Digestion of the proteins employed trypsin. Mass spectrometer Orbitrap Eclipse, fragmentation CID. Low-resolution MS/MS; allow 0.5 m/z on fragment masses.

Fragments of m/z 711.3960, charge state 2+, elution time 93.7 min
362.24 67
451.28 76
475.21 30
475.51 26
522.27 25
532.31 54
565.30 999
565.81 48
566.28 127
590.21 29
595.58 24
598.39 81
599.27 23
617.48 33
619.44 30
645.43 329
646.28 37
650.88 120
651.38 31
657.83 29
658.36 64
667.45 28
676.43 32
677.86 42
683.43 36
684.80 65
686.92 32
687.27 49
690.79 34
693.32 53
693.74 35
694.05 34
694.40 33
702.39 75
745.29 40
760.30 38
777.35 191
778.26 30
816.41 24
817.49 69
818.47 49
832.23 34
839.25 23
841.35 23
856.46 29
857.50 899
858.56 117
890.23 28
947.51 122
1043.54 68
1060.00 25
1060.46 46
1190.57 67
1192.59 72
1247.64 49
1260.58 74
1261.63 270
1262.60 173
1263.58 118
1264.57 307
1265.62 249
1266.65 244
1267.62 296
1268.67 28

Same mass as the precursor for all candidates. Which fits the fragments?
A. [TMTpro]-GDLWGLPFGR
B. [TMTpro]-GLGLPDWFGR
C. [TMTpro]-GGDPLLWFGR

Choice B, [TMTpro]-GLGLPDWFGR. The number of matched b and y ions is 8 for A, 13 for B and 7 for C.

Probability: 99%
Assigned peaks: b1 at 362.24 | b3 at 532.31 | y4 at 565.30 | a4 at 617.48 | b4 at 645.43 | b4 13C at 646.28 | precursor-H2O++ at 702.39 | y6-NH3 at 760.30 | y6 at 777.35 | y6 13C at 778.26 | b6 at 857.50 | b6 13C at 858.56 | y8 at 947.51 | b8 at 1190.57 | b9 at 1247.64